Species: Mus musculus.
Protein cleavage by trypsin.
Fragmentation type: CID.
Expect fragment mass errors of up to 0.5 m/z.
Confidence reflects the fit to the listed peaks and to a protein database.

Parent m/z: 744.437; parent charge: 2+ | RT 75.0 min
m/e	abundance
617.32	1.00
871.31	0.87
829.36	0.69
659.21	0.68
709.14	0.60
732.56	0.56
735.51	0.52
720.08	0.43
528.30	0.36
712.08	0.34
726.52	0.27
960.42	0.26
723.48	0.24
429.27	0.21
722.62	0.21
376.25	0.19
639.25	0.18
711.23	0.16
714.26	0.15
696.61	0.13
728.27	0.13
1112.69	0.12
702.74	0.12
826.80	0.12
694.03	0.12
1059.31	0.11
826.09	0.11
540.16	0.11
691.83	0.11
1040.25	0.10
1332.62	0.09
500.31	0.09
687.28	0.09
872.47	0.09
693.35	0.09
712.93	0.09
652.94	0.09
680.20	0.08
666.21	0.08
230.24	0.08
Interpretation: (tmt)-AQVMPN(deam)GALK(tmt)
Match probability: 99%
Modifications: a TMT 6/10/11-plex tag on the N-terminus, deamidation on N6 and a TMT 6/10/11-plex tag on K10
Elemental formula: C60[13C]8H116N14[15N]2O18S
Intensity explained: 57%
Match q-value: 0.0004
From protein: (E3-independent) E2 ubiquitin-conjugating enzyme UBE2O (Ube2o, Q6ZPJ3)
Protein positions: 1152-1161
Order not shown by the fragments: A1-Q2, G7-L9
Annotated peaks: 617.32 is y4; 871.31 is b6; 829.36 is y6; 659.21 is b4; 732.56 is y5; 735.51 is precursor-H2O^2; 528.30 is b3; 960.42 is y7; 429.27 is b2; 376.25 is y1; 1112.69 is b9; 1059.31 is y8; 500.31 is a3; 872.47 is b6 M+1